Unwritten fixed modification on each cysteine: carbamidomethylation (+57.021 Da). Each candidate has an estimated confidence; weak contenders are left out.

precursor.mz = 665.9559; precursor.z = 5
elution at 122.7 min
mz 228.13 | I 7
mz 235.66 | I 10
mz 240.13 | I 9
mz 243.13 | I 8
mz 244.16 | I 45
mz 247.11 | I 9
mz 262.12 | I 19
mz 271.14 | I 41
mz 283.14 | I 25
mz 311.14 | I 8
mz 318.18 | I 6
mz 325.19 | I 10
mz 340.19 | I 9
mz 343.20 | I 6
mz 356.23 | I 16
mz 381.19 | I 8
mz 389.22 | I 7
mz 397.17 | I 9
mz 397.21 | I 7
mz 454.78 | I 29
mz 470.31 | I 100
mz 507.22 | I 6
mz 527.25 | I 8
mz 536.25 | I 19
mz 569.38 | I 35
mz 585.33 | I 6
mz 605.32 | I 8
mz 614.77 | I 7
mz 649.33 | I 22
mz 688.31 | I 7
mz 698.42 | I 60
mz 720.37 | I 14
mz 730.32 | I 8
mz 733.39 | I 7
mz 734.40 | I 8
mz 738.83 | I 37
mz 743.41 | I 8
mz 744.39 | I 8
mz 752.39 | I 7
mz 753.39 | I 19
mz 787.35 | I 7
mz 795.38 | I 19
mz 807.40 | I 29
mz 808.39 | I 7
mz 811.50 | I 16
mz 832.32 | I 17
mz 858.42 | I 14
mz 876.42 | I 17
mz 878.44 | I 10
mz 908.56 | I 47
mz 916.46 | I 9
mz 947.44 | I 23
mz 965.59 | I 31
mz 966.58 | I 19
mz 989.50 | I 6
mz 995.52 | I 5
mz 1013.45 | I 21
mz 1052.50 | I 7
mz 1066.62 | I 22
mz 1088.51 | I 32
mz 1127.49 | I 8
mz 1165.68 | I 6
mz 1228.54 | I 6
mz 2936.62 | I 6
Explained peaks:
internal NI: 228.13
y4 2+: 235.66
internal IE: 243.13
b3: 271.14
internal PQV: 325.19
internal PIE: 340.19
y3-NH3: 356.23
y8 2+: 454.78
y4: 470.31
internal SYIY: 527.25
y5: 569.38
y6: 698.42
y7: 811.50
b10-H2O: 858.42
b10: 876.42
y8: 908.56
y9: 965.59
b11: 989.50
y10: 1066.62
y11: 1165.68
ID: GVNIGGAGSYIYEKPQTEAPQVTGPIEVPVVR
Certainty: very likely, 90%
Explained intensity: 46%; Backbone bonds with an ion: 11 of 31; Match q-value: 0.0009; Source protein: Cysteine-rich protein 2 (Crip2, Q9DCT8); Position in protein: 66-97; Protein's organism: Mus musculus; Observed mass: 3324.743 Da
Likely interfering peptide: GFGFITFTNPEHASDAMR (3+), giving b3 262.12, y7 787.35, y9 1013.45, y10 1127.49, y11 1228.54

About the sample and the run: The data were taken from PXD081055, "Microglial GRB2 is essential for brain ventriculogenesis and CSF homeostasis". Source organism: Mus musculus. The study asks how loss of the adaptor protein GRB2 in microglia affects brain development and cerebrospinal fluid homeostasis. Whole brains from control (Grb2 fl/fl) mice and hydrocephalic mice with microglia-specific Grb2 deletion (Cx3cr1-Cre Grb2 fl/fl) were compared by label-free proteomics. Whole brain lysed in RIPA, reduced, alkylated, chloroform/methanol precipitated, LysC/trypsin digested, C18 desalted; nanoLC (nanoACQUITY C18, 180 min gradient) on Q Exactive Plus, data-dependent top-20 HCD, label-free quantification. Peptides were generated by digestion with trypsin. Acquired on Q Exactive Plus with HCD.